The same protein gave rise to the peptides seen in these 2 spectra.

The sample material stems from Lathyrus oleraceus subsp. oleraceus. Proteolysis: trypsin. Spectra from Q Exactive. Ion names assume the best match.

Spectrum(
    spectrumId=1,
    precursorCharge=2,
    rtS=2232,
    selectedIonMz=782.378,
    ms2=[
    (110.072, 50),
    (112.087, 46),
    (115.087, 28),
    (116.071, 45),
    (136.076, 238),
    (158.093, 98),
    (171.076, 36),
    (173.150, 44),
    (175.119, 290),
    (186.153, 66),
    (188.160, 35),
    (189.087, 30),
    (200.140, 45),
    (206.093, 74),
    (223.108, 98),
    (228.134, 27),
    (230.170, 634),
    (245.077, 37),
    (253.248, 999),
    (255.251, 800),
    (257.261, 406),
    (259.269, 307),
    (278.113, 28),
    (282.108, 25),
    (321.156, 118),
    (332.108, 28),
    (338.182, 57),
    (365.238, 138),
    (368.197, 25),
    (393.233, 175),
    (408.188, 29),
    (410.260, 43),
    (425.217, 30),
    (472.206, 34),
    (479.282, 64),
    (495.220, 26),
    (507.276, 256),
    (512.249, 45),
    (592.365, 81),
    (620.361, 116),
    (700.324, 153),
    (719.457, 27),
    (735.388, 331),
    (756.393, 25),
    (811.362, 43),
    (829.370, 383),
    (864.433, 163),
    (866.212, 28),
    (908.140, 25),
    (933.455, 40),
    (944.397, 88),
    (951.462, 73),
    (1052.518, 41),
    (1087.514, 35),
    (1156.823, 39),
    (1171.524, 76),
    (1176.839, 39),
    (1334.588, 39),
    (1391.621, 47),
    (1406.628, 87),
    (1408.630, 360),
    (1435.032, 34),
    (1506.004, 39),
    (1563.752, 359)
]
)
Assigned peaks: y1+ +R 175.119; y2+ +Y 338.182; y3+ +S 425.217; y4+ +S 512.249; y6+ +ST 700.324; y7+ +E 829.370; y8+ +D 944.397; y10+ +NI 1171.524; b1+ +(+229.16)-Y 393.233; b2+ +N 507.276; b3+ +I 620.361; b4+ +D 735.388; b5+ +E 864.433; b6+ +S 951.462; b7+ +T 1052.518; y1-NH3+ 158.093; y2-NH3+ 321.156; y3-NH3+ 408.188; y4-NH3+ 495.220; y7-H2O+ 811.362; b6-H2O+ 933.455; a1+ 365.238; a2+ 479.282; a3+ 592.365; prec+ 1563.752; int. DES 332.108; int. NIDE 472.206; imm R-NH3 112.087; imm Y 136.076; cleaved tag 230.170
Best candidate: (+229.16)-YNIDESTSSYR
Confidence: 99%

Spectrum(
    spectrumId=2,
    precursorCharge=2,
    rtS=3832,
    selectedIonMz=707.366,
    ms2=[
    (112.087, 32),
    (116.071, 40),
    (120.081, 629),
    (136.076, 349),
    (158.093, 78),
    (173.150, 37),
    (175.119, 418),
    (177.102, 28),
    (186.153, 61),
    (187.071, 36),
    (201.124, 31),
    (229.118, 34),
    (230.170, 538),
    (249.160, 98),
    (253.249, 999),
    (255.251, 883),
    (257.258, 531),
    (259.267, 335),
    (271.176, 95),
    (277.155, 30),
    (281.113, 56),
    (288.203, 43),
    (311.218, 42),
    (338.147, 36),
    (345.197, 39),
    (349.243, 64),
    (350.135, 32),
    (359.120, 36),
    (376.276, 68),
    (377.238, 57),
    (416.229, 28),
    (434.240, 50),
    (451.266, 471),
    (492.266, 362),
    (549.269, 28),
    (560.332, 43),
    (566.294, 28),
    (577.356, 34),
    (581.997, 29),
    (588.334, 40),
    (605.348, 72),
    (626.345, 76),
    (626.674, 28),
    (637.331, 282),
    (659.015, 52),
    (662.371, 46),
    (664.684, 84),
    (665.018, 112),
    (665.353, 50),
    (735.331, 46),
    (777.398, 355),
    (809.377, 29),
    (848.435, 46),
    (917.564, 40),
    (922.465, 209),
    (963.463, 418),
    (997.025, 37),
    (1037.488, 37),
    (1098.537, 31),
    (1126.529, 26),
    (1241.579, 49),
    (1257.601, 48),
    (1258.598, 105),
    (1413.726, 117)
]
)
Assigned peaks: y1+ +R 175.119; y2+ +L 288.203; y3+ +Y 451.266; y4+ +D 566.294; y5+ +A 637.331; y7+ +GD 809.377; y8+ +L 922.465; y9+ +D 1037.488; b1+ +(+229.16)-F 377.238; b2+ +D 492.266; b3+ +L 605.348; b4+ +G 662.371; b5+ +D 777.398; b6+ +A 848.435; b7+ +D 963.463; b8+ +Y 1126.529; y1-NH3+ 158.093; y2-NH3+ 271.176; y3-NH3+ 434.240; y4-NH3+ 549.269; y6-NH3+ 735.331; a1+ 349.243; a3+ 577.356; a8+ 1098.537; prec+ 1413.726; int. DA 187.071; int. DL-CO 201.124; int. DL 229.118; int. YL-CO 249.160; int. YL 277.155; int. ADY 350.135; int. GDAD 359.120; imm R-NH3 112.087; imm F 120.081; imm Y 136.076; cleaved tag 230.170
Best candidate: (+229.16)-FDLGDADYLR
Confidence: 99%

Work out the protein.
1,4-alpha-glucan-branching enzyme 1, chloroplastic/amyloplastic (SBEI, Q41058, Pisum sativum).

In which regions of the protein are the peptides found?
YNIDESTSSYR (107-117), FDLGDADYLR (714-723).

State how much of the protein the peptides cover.
The protein has 922 residues and they cover 21 of them (2%).